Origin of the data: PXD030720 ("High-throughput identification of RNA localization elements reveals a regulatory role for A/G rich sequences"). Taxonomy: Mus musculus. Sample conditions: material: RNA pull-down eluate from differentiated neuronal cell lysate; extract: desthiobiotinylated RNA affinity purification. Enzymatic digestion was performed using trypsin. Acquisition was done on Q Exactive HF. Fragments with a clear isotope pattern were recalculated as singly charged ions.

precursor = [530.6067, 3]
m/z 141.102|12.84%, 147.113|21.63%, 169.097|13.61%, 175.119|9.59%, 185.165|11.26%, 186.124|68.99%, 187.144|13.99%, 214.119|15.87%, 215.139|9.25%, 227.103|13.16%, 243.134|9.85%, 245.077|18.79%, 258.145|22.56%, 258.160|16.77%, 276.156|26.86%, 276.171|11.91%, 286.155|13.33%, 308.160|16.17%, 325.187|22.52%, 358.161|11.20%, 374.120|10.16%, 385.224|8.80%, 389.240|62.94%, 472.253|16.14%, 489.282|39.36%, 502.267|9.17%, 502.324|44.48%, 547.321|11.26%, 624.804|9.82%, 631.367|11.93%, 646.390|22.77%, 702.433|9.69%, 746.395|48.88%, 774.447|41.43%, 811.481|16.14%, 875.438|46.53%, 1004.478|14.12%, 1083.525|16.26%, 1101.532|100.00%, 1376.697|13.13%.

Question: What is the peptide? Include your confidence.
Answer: NVKFPEEDEILEK 99%

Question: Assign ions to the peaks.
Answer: [(147.113, "y1"), (186.124, "a2"), (214.119, "b2"), (215.139, "EI-CO internal"), (227.103, "PE internal"), (243.134, "EI internal"), (245.077, "ED internal"), (258.145, "y2-H2O"), (276.156, "y2"), (276.171, "KF internal"), (325.187, "b3-NH3"), (358.161, "DEI internal"), (374.120, "EED internal"), (389.240, "y3"), (472.253, "b4-NH3"), (489.282, "b4"), (502.267, "KFPE internal"), (502.324, "y4"), (624.804, "y10^2+"), (631.367, "y5"), (746.395, "y6"), (875.438, "y7"), (1004.478, "y8"), (1083.525, "y9-H2O"), (1101.532, "y9"), (1376.697, "y11")]

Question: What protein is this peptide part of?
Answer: Eukaryotic translation initiation factor 2 subunit 2 (Eif2s2, Q99L45), residues 130 to 142.